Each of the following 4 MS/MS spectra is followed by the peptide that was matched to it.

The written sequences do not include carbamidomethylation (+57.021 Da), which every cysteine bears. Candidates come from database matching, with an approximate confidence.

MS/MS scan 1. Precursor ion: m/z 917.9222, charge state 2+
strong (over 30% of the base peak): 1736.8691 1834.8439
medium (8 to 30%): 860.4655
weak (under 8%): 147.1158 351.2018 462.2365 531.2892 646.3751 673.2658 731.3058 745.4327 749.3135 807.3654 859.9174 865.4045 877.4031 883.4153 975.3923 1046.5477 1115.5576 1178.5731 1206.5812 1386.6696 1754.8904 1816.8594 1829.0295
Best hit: RTIQFVDWCPT[Phospho]GFK
Confidence in the match: probable, 90%
Modifications: phosphorylation on T11
Observed mass: 1833.830 Da
Ion assignments:
y1	147.1158
y3	351.2018
y5-H3PO4	531.2892
b5	646.3751
b6	745.4327
b7	860.4655
y7-H3PO4	877.4031
y7	975.3923
b8	1046.5477
b9	1206.5812
b11-H3PO4	1386.6696
prec	1834.8439

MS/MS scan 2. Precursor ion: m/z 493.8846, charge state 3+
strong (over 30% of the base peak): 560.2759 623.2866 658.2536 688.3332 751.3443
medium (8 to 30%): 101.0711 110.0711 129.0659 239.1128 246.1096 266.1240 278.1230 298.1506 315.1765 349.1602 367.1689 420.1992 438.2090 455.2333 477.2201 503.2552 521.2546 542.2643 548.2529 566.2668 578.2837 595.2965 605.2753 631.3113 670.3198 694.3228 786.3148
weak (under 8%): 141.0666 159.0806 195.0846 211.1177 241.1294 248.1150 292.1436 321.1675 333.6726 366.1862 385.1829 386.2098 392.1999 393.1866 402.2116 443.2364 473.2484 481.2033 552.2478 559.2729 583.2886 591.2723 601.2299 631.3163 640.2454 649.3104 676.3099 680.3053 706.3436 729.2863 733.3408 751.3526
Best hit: AGHTAGAGAGAGTRASS[Phospho]
Confidence in the match: probable, 90%
Other contenders: AGHTAGAGAGAGTRAS[Phospho]S (unlikely, 10%)
Modifications: phosphorylation on S17
Observed mass: 1478.632 Da
Ion assignments (first sequence):
a2	101.0711
imm. H	110.0711
b2	129.0659
int(GH)	195.0846
b6-H2O++	239.1128
y3-H3PO4	246.1096
b6++	248.1150
b3	266.1240
int(GTR)	315.1765
b4-H2O	349.1602
b4	367.1689
int(AGTR)	386.2098
y4-H3PO4	402.2116
b5-H2O	420.1992
b5	438.2090
b6-H2O	477.2201
y5-H3PO4	503.2552
b7-H2O	548.2529
y6-H3PO4	560.2759
b7	566.2668
b15-H2O++	595.2965
y5	601.2299
b8-H2O	605.2753
b8	623.2866
y7-H3PO4	631.3163
y6-H2O	640.2454
y6	658.2536
b9-H2O	676.3099
y8-H3PO4	688.3332
b9	694.3228
y7	729.2863
b10-H2O	733.3408
b10	751.3443
y8	786.3148

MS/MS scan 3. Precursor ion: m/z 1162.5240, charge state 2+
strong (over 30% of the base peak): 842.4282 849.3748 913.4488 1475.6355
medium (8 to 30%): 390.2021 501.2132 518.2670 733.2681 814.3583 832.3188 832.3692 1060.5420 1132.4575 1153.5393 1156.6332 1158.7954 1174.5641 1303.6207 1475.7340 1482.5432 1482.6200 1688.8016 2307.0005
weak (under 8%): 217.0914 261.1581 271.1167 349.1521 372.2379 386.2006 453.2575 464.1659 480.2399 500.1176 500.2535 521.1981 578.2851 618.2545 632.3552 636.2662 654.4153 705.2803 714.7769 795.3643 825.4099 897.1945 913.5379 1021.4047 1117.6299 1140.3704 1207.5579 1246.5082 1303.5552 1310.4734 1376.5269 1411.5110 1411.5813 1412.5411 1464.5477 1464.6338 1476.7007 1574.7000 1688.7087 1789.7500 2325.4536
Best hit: YGQDATNVGDEGGFAPNIQENK
Confidence in the match: confident, 99%
Modifications: none
Observed mass: 2323.033 Da
Ion assignments:
y2	261.1581
b3	349.1521
y3	390.2021
y4-H2O	500.2535
y4	518.2670
b6-H2O	618.2545
b6	636.2662
b7-NH3	733.2681
y7-NH3	825.4099
y7	842.4282
b8	849.3748
b10	1021.4047
y9	1060.5420
b11-H2O	1132.4575
prec-H2O++	1153.5393
y11	1174.5641
b13-H2O	1246.5082
y12	1303.6207
b14	1411.5813
b15	1482.6200
y16	1688.8016
b18-NH3	1789.7500

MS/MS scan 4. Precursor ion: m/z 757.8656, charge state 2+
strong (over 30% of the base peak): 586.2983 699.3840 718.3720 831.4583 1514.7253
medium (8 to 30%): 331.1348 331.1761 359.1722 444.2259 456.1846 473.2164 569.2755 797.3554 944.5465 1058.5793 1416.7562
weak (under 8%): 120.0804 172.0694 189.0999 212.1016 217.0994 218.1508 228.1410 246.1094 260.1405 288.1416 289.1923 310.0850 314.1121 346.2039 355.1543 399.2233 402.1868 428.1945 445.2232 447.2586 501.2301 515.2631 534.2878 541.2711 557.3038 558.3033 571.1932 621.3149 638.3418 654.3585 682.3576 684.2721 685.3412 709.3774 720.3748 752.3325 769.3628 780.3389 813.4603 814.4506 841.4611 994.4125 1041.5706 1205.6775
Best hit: AAS[Phospho]FNIIPSSTGAAK
Confidence in the match: confident, 99%
Modifications: phosphorylation on S3
Observed mass: 1513.717 Da
Ion assignments:
imm. F	120.0804
b3-H3PO4	212.1016
y2	218.1508
int(STG)	246.1094
y3	289.1923
b3	310.0850
y4	346.2039
b4-H3PO4	359.1722
y5	447.2586
b5-H3PO4	473.2164
int(PSSTGA)	501.2301
y6	534.2878
b5	571.1932
b6-H3PO4	586.2983
y7	621.3149
b6	684.2721
b7-H3PO4	699.3840
y8	718.3720
a7	769.3628
b7-NH3	780.3389
b7	797.3554
y9-H2O	813.4603
y9	831.4583
y10	944.5465
y11-NH3	1041.5706
y11	1058.5793
prec	1514.7253

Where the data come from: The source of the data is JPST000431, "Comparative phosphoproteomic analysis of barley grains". Cleavage enzyme: trypsin. Acquisition instrument: TripleTOF 5600.